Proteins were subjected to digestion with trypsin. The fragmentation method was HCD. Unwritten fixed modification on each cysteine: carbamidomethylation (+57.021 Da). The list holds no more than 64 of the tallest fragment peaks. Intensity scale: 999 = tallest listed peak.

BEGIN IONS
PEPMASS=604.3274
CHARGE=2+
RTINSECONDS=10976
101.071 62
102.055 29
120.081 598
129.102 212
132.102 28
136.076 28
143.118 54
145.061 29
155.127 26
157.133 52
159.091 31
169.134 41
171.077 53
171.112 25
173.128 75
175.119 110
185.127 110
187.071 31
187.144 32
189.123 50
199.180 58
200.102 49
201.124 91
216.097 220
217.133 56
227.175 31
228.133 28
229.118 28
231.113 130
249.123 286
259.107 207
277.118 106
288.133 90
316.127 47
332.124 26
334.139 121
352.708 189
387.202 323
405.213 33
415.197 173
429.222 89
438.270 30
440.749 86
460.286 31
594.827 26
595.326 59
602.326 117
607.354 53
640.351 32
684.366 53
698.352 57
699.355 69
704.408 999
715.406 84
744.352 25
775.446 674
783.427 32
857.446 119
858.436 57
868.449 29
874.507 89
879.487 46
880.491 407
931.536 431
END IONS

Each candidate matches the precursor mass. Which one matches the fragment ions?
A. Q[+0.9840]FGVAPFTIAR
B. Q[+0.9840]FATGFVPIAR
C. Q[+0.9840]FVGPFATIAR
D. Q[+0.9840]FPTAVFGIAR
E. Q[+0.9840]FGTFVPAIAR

Q[+0.9840]FGVAPFTIAR, listed as A.

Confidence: high
Annotation: 704.408 = y6, 775.446 = y7, 120.081 = imm F, 931.536 = y9, 249.123 = a2, 259.107 = b2-H2O, 352.708 = y6++, 415.197 = b4-H2O, 334.139 = b3, 185.127 = IA internal, 175.119 = y1, 277.118 = b2, 874.507 = y8, 595.326 = precursor-H2O++, 143.118 = VA-CO internal, 607.354 = y5, 157.133 = IA-CO internal, 316.127 = b3-H2O, 460.286 = y4, 102.055 = a1, 228.133 = GVA internal, 171.112 = VA internal